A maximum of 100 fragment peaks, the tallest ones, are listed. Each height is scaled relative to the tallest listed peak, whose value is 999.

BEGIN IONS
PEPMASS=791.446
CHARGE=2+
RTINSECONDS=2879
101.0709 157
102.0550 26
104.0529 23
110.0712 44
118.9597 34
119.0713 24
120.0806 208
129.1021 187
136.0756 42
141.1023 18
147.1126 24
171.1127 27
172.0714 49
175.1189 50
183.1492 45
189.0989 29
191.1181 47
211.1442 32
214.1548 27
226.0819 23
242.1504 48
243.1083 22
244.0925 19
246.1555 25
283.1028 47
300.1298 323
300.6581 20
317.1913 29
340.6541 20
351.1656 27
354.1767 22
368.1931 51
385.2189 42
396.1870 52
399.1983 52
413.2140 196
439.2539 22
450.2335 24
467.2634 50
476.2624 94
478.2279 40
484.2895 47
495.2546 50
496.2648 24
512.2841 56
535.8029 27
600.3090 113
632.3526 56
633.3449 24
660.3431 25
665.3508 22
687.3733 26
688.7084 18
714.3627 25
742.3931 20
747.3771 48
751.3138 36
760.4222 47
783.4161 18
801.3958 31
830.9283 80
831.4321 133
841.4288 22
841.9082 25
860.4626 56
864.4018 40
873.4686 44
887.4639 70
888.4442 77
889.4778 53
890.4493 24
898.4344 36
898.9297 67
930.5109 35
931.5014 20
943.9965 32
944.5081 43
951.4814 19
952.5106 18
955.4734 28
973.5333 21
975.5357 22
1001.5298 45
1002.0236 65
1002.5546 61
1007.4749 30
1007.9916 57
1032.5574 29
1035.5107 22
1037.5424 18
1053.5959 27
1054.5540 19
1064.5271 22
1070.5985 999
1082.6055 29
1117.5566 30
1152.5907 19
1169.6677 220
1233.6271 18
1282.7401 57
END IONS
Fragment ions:
y9: 1070.5985
b3: 300.1298
y10: 1169.6677
b4: 413.2140
immonium Q: 101.0709
y11: 1282.7401
y7: 860.4626
b5: 512.2841
b4-17: 396.1870
y1: 175.1189
b5-17: 495.2546
b2: 172.0714
y6: 747.3771
a5: 484.2895
b3-17: 283.1028
a4: 385.2189
y9^2: 535.8029
immonium E: 102.0550
y5: 660.3431
y2: 246.1555
Likeliest peptide: GNQIVPILSWVEAR
Confidence in the match: moderate, 70%
Close rivals: GNQIVPLLSWVEAR (very low, 30%)

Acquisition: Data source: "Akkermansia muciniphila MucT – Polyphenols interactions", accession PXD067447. Species of origin: Akkermansia muciniphila ATCC BAA-835. Recorded for this sample: strain: MucT (ATCC BAA-835); material: cells; medium: basal medium; treatment: vehicle control; time: 21 h. Protein cleavage by trypsin. Instrument used: Orbitrap Exploris 480. Fragmentation used: HCD.